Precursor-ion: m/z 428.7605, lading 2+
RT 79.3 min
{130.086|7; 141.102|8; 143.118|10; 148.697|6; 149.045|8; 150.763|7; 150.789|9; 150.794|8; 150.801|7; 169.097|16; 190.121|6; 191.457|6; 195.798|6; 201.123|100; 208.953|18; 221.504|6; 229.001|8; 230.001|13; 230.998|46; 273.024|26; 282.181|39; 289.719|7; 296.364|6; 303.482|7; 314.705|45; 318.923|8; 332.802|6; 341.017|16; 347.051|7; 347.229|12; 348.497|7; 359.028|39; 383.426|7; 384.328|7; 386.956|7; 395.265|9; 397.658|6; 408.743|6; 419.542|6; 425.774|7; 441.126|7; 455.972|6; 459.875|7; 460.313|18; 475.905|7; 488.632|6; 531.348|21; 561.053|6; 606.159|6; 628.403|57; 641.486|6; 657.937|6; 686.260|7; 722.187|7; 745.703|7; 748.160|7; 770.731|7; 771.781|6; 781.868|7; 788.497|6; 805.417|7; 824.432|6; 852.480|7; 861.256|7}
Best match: DLPALLSK
Confidence: almost certain, 98%
Chemical formula: C39H69N9O12
Monoisotopic mass: 855.5066 Da
Cleavages seen: 4 of 7
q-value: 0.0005
From protein: Uncharacterized protein (CHLRE_07g313500v5, A0A2K3DIH9)
Measured neutral mass: 855.506 Da
Order not fixed by the main ion series: D1-L2, L6-K8
Interpreted peaks:
{130.086|7 <y1-NH3>; 141.102|8 <?>; 143.118|10 <?>; 148.697|6 <?>; 149.045|8 <?>; 150.763|7 <?>; 150.789|9 <?>; 150.794|8 <?>; 150.801|7 <?>; 169.097|16 <?>; 190.121|6 <?>; 191.457|6 <?>; 195.798|6 <?>; 201.123|100 <a2>; 208.953|18 <?>; 221.504|6 <?>; 229.001|8 <?>; 230.001|13 <?>; 230.998|46 <?>; 273.024|26 <?>; 282.181|39 <internal-LPA>; 289.719|7 <?>; 296.364|6 <?>; 303.482|7 <?>; 314.705|45 <y6^2+>; 318.923|8 <?>; 332.802|6 <?>; 341.017|16 <?>; 347.051|7 <?>; 347.229|12 <y3>; 348.497|7 <?>; 359.028|39 <?>; 383.426|7 <?>; 384.328|7 <?>; 386.956|7 <?>; 395.265|9 <internal-LPAL>; 397.658|6 <?>; 408.743|6 <?>; 419.542|6 <?>; 425.774|7 <?>; 441.126|7 <?>; 455.972|6 <?>; 459.875|7 <?>; 460.313|18 <y4>; 475.905|7 <?>; 488.632|6 <?>; 531.348|21 <y5>; 561.053|6 <?>; 606.159|6 <?>; 628.403|57 <y6>; 641.486|6 <?>; 657.937|6 <?>; 686.260|7 <?>; 722.187|7 <?>; 745.703|7 <?>; 748.160|7 <?>; 770.731|7 <?>; 771.781|6 <?>; 781.868|7 <?>; 788.497|6 <?>; 805.417|7 <?>; 824.432|6 <?>; 852.480|7 <?>; 861.256|7 <?>}

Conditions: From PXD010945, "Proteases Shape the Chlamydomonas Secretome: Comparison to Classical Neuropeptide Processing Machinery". Species: Chlamydomonas reinhardtii. The sample: material: soluble secretome of mating gametes; extract: SDS-PAGE gel slice, tryptic digest. Protein cleavage by trypsin. Spectra were acquired on Orbitrap Fusion.